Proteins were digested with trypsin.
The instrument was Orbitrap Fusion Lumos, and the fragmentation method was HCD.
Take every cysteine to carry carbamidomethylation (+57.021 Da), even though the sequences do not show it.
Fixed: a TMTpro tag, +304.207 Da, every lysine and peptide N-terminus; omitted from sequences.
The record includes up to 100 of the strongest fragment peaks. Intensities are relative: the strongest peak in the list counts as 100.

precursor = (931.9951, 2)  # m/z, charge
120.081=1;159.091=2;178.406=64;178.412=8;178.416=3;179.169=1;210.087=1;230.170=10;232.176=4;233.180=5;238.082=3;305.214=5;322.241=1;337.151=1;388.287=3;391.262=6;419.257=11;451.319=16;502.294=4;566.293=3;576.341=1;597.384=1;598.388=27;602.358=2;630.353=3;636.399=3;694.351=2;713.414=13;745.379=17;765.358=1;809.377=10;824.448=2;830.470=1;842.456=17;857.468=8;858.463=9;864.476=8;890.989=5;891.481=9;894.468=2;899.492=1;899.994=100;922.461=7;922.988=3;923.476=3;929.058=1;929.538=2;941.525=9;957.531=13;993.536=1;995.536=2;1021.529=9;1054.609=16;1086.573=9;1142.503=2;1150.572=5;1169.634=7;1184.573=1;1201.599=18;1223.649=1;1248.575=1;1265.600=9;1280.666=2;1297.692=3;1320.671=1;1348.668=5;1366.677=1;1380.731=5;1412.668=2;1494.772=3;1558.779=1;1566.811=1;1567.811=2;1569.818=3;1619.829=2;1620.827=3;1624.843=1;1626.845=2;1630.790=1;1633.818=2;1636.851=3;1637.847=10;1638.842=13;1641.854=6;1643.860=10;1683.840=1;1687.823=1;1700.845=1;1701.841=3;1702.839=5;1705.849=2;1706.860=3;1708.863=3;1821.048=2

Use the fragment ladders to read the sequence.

The 2+ precursor ion, m/z 931.9951, has neutral mass 1861.976 Da.

Starting from water plus a proton (19.018), the y series reads from the C-terminus:
y1 451.319: +432.301 = K(+304.21)
y2 598.388: +147.069 = F
y3 713.414: +115.026 = D
y4 842.456: +129.042 = E
y5 941.525: +99.069 = V
y6 1054.609: +113.084 = L/I
y7 1169.634: +115.025 = D
y8 1297.692: +128.058 = Q
Difference between MH+ and the last y ion: 565.29 = a mass that would fit C(+57.02) + T, or M(+15.99) + N, after taking off the terminal +304.21

The b-ion series, read from the N-terminus, with a start of 1.007 (one proton):
b1 419.257: +418.250 = N with the terminal +304.21
b2 566.293: +147.036 = M(+15.99)
b3 694.351: +128.058 = Q
b4 809.377: +115.026 = D
b5 922.461: +113.084 = L/I
b6 1021.529: +99.068 = V
b7 1150.572: +129.043 = E
b8 1265.600: +115.028 = D
b9 1412.668: +147.068 = F
Going from the last b ion to the whole peptide (MH+ minus water): 432.30 = K(+304.21)

The matched peptide is NM(ox)QDLVEDFK, calculated mass 1861.974 Da. The masses do not tell L from I, so that choice is not read from the ladders.

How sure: very high
Annotation: 451.319 (y1), 598.388 (y2), 713.414 (y3), 842.456 (y4), 941.525 (y5), 1054.609 (y6), 1169.634 (y7), 1297.692 (y8), 419.257 (b1), 566.293 (b2), 694.351 (b3), 809.377 (b4), 922.461 (b5), 1021.529 (b6), 1150.572 (b7), 1265.600 (b8), 1412.668 (b9), 824.448 (y4-H2O), 1280.666 (y8-NH3), 1380.731 (y9-CH4SO), 502.294 (b2-CH4SO), 630.353 (b3-CH4SO), 745.379 (b4-CH4SO), 858.463 (b5-CH4SO), 957.531 (b6-CH4SO), 1086.573 (b7-CH4SO), 1201.599 (b8-CH4SO), 1248.575 (b8-NH3), 1348.668 (b9-CH4SO), 391.262 (a1), 894.468 (a5), 993.536 (a6), 899.994 (p-CH4SO 2+), 922.988 (p-H2O 2+), 923.476 (p-NH3 2+), 120.081 (Imm-F), 305.214 (cleaved tag)